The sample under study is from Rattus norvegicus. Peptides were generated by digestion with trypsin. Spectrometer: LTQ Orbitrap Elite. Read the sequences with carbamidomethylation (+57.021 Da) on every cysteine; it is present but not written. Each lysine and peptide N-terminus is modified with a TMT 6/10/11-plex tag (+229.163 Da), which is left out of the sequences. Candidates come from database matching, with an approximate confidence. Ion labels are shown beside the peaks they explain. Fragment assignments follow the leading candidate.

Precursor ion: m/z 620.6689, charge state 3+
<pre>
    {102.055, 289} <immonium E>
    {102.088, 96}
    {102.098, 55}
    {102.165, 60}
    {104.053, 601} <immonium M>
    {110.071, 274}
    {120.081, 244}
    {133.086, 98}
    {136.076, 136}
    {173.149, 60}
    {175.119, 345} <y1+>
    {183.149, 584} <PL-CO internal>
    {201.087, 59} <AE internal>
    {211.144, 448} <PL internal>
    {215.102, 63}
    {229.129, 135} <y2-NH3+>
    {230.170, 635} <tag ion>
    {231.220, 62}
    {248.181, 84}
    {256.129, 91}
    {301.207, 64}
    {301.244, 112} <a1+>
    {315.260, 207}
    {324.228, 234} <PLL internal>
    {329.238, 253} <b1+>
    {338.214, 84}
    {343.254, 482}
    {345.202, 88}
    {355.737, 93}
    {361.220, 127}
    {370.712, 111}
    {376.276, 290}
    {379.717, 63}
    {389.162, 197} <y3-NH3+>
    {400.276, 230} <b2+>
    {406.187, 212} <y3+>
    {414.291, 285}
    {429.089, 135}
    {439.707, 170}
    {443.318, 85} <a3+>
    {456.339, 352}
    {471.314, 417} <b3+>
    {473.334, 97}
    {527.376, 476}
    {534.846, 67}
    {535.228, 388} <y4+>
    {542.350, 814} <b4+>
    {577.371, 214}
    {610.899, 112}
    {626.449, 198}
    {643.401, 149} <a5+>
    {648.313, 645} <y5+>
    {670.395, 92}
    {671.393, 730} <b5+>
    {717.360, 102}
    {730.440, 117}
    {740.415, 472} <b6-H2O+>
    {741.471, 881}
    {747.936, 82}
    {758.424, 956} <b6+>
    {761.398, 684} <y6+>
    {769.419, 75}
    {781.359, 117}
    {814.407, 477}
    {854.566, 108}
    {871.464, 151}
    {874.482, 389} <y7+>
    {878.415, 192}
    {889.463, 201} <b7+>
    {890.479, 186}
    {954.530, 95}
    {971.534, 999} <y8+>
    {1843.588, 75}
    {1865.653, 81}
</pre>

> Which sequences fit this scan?
VAAAESMPLLLECAR (0.99)